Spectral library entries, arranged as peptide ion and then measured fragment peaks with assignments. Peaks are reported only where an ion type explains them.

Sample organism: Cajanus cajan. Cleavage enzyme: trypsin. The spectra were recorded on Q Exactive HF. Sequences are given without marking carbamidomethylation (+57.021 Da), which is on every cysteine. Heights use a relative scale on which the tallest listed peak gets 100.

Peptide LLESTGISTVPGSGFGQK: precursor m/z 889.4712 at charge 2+
147.113	1.56 y(1)
199.181	17.83 a(2)
215.139	1.05 internal LE-CO
227.176	13.72 b(2)
228.098	2.20 internal STG-H2O
242.113	1.10 internal PGS
243.134	4.09 internal LE
246.108	1.22 internal STG
258.145	1.72 y(2)-NH3
272.160	1.90 internal TGI
312.155	1.51 internal LES-H2O
330.167	1.89 internal LES
332.193	6.34 y(3)
341.182	2.81 internal VPGS
356.219	3.67 b(3)
359.193	2.66 internal STGI
375.151	1.01 internal ESTG
479.262	3.66 y(4)
503.225	1.27 internal PGSGFG
536.283	6.90 y(5)
573.325	1.72 a(6)
583.310	3.23 b(6)-H2O
601.320	3.11 b(6)
623.315	5.12 y(6)
680.337	5.03 y(7)
686.409	1.27 a(7)
696.393	1.53 b(7)-H2O
714.405	1.93 b(7)
759.379	7.14 y(8)-H2O
760.368	5.27 y(8)-NH3
777.390	100.00 y(8)
876.458	9.22 y(9)
977.506	5.19 y(10)
1046.525	2.05 y(11)-H2O
1064.538	22.20 y(11)
1177.622	3.32 y(12)
1234.644	7.09 y(13)
1335.691	2.41 y(14)
1422.724	2.91 y(15)
1551.762	1.14 y(16)
How sure: 99%